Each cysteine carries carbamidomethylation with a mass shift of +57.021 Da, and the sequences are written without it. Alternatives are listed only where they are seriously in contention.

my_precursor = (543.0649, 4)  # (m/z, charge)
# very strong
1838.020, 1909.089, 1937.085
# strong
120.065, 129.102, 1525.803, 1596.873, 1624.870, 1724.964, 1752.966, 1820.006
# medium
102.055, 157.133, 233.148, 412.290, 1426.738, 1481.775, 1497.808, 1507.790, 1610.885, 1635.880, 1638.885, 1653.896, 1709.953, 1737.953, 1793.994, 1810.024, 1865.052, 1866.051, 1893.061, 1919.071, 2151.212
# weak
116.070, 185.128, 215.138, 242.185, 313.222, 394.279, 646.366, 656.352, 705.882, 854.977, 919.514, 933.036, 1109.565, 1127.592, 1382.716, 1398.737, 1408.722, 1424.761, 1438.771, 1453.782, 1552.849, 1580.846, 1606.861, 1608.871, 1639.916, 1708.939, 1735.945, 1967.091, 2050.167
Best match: ALKVSQLQERTGRTAPTVIT
How sure: probable
Share of listed intensity explained: 55%
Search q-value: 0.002
From protein: Phosphoglucomutase-1 (PGM1, P36871)
Residues: 543-562
Taxon: Homo sapiens
Precursor neutral mass: 2168.230 Da
Stretches of unproven order: A1-L2, S5-A15, P16-T17
Marked peaks:
120.07 → y1
233.15 → y2
185.13 → b2
313.22 → b3
412.29 → b4
1639.92 → b15
1838.02 → b17
919.51 → b17^2+
1937.09 → b18
646.37 → b18^3+
2050.17 → b19
102.06 → y1-H2O
215.14 → y2-H2O
1653.90 → y15-NH3
1967.09 → y18-H2O
394.28 → b4-H2O
1820.01 → b17-H2O
1919.07 → b18-H2O
157.13 → a2
1810.02 → a17
1909.09 → a18
242.19 → internal-LK

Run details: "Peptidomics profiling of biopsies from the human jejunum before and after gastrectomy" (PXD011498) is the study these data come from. The material is from Homo sapiens. Sample details: material: jejunum biopsy tissue; extract: peptides, guanidine HCl homogenate, acetonitrile precipitation, HLB solid phase extraction, reduced and alkylated. Digestion enzyme: none used. The measurements were made on Q Exactive.